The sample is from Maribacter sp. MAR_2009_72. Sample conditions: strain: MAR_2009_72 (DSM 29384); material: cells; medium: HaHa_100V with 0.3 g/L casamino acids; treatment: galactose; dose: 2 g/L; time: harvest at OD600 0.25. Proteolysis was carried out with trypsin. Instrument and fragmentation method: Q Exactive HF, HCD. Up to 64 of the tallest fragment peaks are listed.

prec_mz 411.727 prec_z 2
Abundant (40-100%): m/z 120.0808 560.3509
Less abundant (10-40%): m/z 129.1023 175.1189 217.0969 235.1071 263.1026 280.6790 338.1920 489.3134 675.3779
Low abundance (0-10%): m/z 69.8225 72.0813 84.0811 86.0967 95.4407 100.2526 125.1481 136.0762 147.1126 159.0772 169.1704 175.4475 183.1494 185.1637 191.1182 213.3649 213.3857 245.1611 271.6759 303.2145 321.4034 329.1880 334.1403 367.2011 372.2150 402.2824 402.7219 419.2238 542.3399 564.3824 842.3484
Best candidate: FDASVKR, 99%
Monoisotopic mass: 821.4396 Da | Intensity explained: 78% | Bonds covered: 6 of 6 | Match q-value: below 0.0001 | Measured neutral mass: 821.439 Da
Matched peaks: 175.1189 = y1+; 303.2145 = y2+; 402.2824 = y3+; 489.3134 = y4+; 245.1611 = y4++; 560.3509 = y5+; 280.6790 = y5++; 675.3779 = y6+; 338.1920 = y6++; 263.1026 = b2+; 334.1403 = b3+; 542.3399 = y5-H2O+; 271.6759 = y5-H2O++; 329.1880 = y6-H2O++; 235.1071 = a2+; 402.7219 = prec-H2O++; 159.0772 = internal-AS; 72.0813 = immonium V; 84.0811 = immonium K-NH3; 120.0808 = immonium F